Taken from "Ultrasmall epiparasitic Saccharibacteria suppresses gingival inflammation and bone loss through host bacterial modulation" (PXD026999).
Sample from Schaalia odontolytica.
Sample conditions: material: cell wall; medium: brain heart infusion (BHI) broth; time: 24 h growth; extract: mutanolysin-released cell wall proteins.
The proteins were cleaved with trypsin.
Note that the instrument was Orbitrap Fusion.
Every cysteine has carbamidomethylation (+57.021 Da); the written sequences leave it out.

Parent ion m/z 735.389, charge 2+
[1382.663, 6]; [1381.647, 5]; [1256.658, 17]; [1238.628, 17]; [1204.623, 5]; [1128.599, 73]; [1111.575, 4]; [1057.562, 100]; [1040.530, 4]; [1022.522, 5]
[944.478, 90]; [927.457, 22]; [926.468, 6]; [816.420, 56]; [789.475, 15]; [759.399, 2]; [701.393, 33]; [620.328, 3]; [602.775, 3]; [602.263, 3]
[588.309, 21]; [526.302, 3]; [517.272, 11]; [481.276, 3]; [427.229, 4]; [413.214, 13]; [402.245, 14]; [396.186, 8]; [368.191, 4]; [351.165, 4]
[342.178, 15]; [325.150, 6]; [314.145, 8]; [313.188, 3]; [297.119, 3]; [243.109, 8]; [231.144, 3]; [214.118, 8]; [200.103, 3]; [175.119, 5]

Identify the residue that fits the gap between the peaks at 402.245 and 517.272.
The residue mass of aspartate (D) is 115.027, which matches the gap of 115.027.

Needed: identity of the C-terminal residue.
Arginine, i.e. R.

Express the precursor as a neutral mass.
1468.763 Da, found by subtracting 1.00728 from the m/z and multiplying the difference by 2.

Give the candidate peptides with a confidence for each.
VNQALQDLADNLR
Probability correct: 0.99

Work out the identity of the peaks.
175.119: y(1)+ | 402.245: y(3)+ | 517.272: y(4)+ | 588.309: y(5)+ | 701.393: y(6)+ | 816.420: y(7)+ | 944.478: y(8)+ | 1057.562: y(9)+ | 1128.599: y(10)+ | 1256.658: y(11)+ | 214.118: b(2)+ | 342.178: b(3)+ | 413.214: b(4)+ | 526.302: b(5)+ | 926.468: y(8)-H2O+ | 927.457: y(8)-NH3+ | 1040.530: y(9)-NH3+ | 1111.575: y(10)-NH3+ | 325.150: b(3)-NH3+ | 396.186: b(4)-NH3+ | 200.103: int(QA) | 243.109: int(NQ) | 313.188: int(QAL) | 314.145: int(NQA) | 427.229: int(NQAL)

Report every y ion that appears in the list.
y1, y3, y4, y5, y6, y7, y8, y9, y10 and y11.

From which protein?
ESAT-6-like protein (APY09_04240, A0A0V8RZP9), residues 69 to 81 (shared; other genes: 1).